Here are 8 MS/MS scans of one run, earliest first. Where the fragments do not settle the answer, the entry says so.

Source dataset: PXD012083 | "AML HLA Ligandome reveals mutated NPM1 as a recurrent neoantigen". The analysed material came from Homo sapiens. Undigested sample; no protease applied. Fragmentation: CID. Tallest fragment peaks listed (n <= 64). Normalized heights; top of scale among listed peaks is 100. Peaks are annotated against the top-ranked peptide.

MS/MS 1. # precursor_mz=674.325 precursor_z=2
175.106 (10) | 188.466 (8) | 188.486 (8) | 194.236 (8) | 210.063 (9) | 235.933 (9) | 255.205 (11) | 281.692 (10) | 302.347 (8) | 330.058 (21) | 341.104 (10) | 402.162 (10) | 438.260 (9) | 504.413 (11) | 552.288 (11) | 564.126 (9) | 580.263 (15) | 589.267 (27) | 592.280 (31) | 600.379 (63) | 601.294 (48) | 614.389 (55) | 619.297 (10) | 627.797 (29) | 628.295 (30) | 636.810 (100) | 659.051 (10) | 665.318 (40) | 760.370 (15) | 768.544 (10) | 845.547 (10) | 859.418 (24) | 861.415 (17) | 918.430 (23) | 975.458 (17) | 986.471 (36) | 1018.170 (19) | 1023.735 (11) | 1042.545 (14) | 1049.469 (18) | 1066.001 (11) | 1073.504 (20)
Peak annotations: nothing assigned
Matches: unassigned

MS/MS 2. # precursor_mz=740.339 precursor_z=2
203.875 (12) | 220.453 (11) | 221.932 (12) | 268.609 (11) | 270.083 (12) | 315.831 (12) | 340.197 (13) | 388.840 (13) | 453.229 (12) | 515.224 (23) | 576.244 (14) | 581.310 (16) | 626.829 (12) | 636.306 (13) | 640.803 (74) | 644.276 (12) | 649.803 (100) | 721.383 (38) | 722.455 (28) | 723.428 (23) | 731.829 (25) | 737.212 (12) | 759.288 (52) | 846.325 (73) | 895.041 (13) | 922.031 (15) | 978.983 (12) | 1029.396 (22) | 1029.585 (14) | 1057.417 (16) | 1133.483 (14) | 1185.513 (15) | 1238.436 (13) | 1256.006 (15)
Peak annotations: internal PNK at 340.197, b4 at 515.224, b11-H2O^2 at 640.803, b11^2 at 649.803, y6 at 721.383, prec-NH3^2 at 731.829, b6 at 759.288, b7 at 846.325, b9 at 1057.417, b10 at 1185.513
Matches:
1. RNEDEDSPNKLY | 98%
Protein: Large ribosomal subunit protein eL31 (RPL31, P62899)

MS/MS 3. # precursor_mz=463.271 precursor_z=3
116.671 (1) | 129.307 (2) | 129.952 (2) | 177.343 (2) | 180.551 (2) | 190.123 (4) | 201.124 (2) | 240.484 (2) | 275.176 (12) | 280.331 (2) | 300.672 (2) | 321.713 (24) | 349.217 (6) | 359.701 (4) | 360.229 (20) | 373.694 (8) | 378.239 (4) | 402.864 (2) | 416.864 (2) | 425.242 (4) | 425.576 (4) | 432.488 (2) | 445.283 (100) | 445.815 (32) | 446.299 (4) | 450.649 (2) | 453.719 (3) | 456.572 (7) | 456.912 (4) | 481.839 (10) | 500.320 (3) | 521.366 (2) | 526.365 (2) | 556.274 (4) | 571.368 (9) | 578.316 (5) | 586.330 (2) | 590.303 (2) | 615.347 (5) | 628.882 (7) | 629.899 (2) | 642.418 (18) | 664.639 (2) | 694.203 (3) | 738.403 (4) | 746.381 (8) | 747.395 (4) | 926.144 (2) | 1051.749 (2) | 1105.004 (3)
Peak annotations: y6^2 at 321.713, b7^2 at 373.694, y4 at 446.299, y11^2 at 571.368, b5 at 590.303, y12^2 at 628.882, y6 at 642.418, b7 at 746.381
Matches:
1. MDKSKGVPVISVK | 90%
Protein: Scaffold attachment factor B1 (SAFB, Q15424)

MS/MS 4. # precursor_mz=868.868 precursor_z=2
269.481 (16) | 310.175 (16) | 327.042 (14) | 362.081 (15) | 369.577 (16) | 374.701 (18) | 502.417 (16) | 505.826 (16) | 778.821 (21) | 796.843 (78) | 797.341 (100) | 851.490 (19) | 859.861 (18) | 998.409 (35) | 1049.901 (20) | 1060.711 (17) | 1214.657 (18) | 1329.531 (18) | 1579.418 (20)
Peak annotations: nothing assigned
Matches: unidentified

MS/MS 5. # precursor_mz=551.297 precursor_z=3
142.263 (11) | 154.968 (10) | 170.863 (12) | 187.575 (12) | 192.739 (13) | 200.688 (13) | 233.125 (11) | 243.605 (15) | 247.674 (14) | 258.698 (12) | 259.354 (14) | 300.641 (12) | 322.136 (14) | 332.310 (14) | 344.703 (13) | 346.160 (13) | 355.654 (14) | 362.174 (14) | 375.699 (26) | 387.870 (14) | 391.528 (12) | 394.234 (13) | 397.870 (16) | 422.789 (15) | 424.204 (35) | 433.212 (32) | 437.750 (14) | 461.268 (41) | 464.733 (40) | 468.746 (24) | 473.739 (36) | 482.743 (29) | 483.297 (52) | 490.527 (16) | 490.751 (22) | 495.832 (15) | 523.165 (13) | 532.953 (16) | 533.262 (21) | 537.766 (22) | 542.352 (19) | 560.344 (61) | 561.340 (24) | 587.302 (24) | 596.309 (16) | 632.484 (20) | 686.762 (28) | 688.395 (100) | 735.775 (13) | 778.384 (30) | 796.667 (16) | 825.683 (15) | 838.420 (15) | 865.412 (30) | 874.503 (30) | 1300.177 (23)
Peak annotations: y6^2 at 344.703, y7^2 at 394.234, b9-H2O^2 at 424.204, b9^2 at 433.212, y8^2 at 437.750, y4 at 461.268, b10-H2O^2 at 473.739, b10^2 at 482.743, b11-H2O^2 at 537.766, y5 at 560.344, b12-H2O^2 at 587.302, b12^2 at 596.309, y6 at 688.395, b8 at 778.384, b9 at 865.412, y8 at 874.503
Matches:
1. GSYRGGSISVQVNSIK | 90%
Protein: Nucleolar and coiled-body phosphoprotein 1 (NOLC1, Q14978)

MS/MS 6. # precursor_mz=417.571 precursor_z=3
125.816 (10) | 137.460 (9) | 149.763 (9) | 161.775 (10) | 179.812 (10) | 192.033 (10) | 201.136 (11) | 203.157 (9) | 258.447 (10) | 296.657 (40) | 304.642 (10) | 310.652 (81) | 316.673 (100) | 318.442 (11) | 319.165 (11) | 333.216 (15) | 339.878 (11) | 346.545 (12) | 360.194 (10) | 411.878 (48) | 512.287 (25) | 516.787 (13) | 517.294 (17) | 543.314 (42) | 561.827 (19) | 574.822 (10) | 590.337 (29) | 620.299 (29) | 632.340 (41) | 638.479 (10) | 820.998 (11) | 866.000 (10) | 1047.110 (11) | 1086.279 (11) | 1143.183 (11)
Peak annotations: nothing assigned
Matches: no reliable match

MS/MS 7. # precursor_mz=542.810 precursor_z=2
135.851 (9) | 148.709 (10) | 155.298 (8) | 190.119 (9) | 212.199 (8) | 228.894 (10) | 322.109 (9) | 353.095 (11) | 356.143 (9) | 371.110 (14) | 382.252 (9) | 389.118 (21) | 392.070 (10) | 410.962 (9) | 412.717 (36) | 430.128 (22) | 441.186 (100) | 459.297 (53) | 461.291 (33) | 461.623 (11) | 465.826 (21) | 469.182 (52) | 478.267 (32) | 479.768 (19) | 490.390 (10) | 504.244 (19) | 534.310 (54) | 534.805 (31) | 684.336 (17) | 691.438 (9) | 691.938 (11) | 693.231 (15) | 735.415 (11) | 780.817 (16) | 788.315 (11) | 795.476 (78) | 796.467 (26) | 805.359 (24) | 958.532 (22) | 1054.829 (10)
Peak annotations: nothing assigned
Matches: unidentified

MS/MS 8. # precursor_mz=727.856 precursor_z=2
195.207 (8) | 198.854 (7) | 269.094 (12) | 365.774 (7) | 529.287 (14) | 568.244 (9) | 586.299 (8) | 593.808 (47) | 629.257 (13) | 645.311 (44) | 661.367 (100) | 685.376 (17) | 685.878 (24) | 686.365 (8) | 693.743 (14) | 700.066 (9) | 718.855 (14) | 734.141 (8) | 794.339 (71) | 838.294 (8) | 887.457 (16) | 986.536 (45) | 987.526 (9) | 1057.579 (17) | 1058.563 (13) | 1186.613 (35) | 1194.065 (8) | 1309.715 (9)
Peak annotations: y2 at 269.094, b10^2 at 529.287, y5 at 568.244, b11^2 at 593.808, internal PEVAEC at 629.257, b12^2 at 645.311, b6 at 661.367, prec-H2O^2 at 718.855, y7 at 794.339, b8 at 887.457, b9 at 986.536, b10 at 1057.579, b11 at 1186.613
Matches:
1. KGNFTLPEVAECF | 95%
Protein: Heterogeneous nuclear ribonucleoprotein U (HNRNPU, Q00839)